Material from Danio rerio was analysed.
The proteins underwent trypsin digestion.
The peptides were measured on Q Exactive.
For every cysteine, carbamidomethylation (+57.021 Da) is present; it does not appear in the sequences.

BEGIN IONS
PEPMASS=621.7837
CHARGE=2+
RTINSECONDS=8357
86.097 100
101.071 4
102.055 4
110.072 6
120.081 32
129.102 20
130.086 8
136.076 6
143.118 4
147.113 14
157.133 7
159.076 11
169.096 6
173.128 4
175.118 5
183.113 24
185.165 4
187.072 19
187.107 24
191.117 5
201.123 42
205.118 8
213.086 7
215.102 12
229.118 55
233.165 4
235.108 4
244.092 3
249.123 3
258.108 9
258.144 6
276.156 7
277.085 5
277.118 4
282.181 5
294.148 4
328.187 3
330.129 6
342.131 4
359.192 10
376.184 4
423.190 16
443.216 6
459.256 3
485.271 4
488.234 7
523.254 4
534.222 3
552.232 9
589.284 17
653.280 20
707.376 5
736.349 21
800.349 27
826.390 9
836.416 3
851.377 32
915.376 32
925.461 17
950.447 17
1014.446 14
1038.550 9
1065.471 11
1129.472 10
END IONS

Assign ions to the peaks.
mz,ion
86.097,L/I immonium
229.118,b2
201.123,a2
851.377,y7-64
915.376,y7
120.081,F immonium
800.349,y6
187.107,internal-DV-28
736.349,y6-64
129.102,y1-18
653.280,y5
950.447,y8-64
589.284,y5-64
423.190,y3
147.113,y1
1014.446,y8
215.102,internal-DV
1065.471,y9-64
359.192,y3-64
1129.472,y9
552.232,y4
130.086,y1-17
488.234,y4-64
276.156,y2
443.216,b4
330.129,internal-DVD
258.144,y2-18
277.085,internal-EM[Oxidation]
102.055,E immonium
249.123,internal-FT
328.187,b3
534.222,y4-18

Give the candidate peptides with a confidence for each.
{"LDVDFTEM[Oxidation]EK": "very strong"}

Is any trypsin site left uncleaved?
None were missed.

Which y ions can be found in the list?
y1, y2, y3, y4, y5, y6, y7, y8 and y9.

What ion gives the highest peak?
For m/z 86.097, the assignment is L/I immonium: the immonium ion of leucine or isoleucine.

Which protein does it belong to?
SH3 domain-containing GRB2-like 2a, endophilin A1 (sh3gl2a, Q803T6), residues 29 to 38.